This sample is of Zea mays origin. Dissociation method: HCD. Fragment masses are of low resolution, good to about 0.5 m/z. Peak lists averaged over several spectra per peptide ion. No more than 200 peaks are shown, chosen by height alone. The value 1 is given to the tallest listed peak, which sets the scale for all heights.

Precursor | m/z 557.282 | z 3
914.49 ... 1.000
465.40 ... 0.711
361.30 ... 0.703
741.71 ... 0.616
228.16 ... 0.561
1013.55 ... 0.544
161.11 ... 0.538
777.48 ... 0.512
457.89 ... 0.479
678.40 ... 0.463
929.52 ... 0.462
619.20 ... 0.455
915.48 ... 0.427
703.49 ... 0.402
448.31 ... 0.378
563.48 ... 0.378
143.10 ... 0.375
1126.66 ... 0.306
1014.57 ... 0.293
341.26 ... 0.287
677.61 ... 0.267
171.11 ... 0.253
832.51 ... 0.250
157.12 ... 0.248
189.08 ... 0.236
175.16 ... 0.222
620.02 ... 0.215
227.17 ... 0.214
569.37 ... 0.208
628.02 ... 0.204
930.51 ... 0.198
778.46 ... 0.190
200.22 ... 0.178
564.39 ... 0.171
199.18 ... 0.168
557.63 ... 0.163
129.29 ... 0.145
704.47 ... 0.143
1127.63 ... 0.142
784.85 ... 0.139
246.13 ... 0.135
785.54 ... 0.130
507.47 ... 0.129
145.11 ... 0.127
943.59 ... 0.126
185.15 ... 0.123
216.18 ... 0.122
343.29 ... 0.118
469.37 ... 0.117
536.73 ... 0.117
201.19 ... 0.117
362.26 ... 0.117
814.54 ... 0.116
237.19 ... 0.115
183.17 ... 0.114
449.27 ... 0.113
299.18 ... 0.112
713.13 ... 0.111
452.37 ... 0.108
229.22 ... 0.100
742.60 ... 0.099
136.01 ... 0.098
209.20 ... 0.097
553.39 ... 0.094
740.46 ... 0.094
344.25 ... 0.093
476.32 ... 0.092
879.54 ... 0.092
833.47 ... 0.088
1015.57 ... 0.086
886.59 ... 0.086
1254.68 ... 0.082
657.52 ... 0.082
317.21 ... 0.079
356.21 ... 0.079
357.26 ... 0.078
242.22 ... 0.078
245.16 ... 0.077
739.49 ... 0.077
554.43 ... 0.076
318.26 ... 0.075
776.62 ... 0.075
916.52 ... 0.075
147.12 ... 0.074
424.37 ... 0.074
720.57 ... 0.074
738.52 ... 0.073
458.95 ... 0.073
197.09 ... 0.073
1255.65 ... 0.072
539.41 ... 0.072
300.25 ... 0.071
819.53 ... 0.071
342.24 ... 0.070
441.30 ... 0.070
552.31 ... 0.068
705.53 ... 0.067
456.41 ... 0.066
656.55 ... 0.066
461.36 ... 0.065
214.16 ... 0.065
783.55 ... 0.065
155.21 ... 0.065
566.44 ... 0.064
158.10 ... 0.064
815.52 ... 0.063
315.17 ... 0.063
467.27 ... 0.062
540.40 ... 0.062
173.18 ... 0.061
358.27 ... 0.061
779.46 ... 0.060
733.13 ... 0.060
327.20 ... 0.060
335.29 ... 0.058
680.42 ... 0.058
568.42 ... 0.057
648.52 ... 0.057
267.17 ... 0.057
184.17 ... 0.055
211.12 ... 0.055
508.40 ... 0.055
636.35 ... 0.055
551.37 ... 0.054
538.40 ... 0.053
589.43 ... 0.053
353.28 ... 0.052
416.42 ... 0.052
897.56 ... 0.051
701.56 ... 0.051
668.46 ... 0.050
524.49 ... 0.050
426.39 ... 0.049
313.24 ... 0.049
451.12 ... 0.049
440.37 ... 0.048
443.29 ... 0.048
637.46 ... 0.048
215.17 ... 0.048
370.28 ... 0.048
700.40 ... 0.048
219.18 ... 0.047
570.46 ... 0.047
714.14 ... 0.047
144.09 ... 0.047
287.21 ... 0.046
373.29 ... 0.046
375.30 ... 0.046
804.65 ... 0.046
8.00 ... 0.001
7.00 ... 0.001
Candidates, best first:
1. TSGAVQLVHVDDLC[+57.0215]R (confident, 99%)
Matched intensity: 42%
Bond coverage: 14 of 14
Explained peaks: y1 +R at 175.16 | y2 +C[+57.0215] at 335.29 | y3 +L at 448.31 | y4 +D at 563.48 | y5 +D at 678.40 | y6 +V at 777.48 | y7 +H at 914.49 | y7++ at 457.89 | y8 +V at 1013.55 | y8++ at 507.47 | y9 +L at 1126.66 | y10 +Q at 1254.68 | y10++ at 628.02 | y11++ +V at 677.61 | y12++ +A at 713.13 | y13++ +G at 741.71 | y14++ +S at 784.85 | b2 +TS at 189.08 | b3 +G at 246.13 | b5 +AV at 416.42 | b7 +QL at 657.52 | b2-H2O at 171.11 | b3-H2O at 228.16 | b4-H2O at 299.18 | b8-H2O at 738.52 | a2 at 161.11 | y3 isotope at 449.27 | y4 isotope at 564.39 | y6 isotope at 778.46 | y7 isotope at 915.48 | y8 isotope at 1014.57 | y9 isotope at 1127.63 | y10 isotope at 1255.65